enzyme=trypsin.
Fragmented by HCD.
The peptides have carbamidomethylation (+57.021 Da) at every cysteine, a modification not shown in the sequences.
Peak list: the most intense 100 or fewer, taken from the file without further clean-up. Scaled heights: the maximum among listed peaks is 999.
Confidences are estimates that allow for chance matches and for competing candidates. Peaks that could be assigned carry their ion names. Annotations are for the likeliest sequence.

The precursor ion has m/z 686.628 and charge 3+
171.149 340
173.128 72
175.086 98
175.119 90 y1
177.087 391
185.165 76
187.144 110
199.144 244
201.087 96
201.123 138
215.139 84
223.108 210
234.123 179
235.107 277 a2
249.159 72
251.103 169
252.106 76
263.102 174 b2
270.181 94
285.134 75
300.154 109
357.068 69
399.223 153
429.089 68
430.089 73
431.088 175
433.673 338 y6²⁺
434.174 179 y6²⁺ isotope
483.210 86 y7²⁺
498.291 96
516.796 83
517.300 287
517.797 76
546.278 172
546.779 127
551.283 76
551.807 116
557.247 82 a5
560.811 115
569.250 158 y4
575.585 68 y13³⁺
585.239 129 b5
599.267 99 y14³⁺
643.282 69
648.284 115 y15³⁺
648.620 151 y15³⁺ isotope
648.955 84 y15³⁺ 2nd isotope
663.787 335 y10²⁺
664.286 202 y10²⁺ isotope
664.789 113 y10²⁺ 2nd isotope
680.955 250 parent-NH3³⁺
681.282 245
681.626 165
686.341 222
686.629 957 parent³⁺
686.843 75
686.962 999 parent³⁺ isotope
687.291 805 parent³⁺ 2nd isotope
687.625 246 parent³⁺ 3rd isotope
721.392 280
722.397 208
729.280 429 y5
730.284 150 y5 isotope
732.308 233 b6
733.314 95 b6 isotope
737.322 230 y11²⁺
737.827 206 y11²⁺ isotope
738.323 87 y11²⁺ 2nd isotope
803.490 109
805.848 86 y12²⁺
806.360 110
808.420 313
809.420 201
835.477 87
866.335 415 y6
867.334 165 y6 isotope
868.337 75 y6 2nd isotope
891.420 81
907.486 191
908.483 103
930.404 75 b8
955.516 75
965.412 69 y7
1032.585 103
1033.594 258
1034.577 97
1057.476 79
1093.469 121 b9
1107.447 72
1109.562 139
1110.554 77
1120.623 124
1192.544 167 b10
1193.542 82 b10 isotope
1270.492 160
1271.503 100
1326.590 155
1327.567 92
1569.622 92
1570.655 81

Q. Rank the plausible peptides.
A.
  DFANHFPTYVHCSFCR (prob. 0.99)